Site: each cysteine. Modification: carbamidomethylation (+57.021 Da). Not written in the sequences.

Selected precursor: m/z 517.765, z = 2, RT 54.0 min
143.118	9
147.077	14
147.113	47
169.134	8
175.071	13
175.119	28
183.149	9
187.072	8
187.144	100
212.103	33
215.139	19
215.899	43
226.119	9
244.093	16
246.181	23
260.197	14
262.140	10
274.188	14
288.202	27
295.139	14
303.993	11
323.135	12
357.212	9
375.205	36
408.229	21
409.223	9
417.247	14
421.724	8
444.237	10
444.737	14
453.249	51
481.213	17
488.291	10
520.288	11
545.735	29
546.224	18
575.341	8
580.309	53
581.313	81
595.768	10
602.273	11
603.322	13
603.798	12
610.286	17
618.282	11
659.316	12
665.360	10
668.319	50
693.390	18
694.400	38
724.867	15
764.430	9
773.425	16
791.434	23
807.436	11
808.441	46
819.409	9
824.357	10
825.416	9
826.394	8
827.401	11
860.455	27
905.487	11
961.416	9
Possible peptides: {"SSSGLDLPMK": "very high, 99%"}
Modified residues: none; Theoretical neutral mass: 1033.5114 Da; Intensity explained: 15%; Backbone bonds with an ion: 6 of 9; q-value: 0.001; Taxon: Bos taurus; Measured neutral mass: 1033.515 Da; Residues whose order the peaks leave open: G4-L5, P8-M9
Fragment annotation:
m/z 147.077: a2+
m/z 147.113: y1+
m/z 175.071: b2+
m/z 244.093: b3-H2O+
m/z 375.205: y3+
m/z 421.724: y8-H2O++
m/z 488.291: y4+
m/z 603.322: y5+
m/z 773.425: y7+
m/z 860.455: y8+
Likely also present: AGPNIYELR/2 at m/z 516.78, with y1+ 175.119, b3+ 226.119, y2+ 288.202, y3+ 417.247, b5+ 453.249, y4+ 580.309, y5+ 693.390, y6+ 807.436

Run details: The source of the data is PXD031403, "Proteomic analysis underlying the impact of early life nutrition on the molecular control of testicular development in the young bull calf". The origin of the sample is Bos taurus. Sample details: material: testes parenchyma. Digestion protease: trypsin. The spectra come from Q Exactive, and fragmentation was by HCD.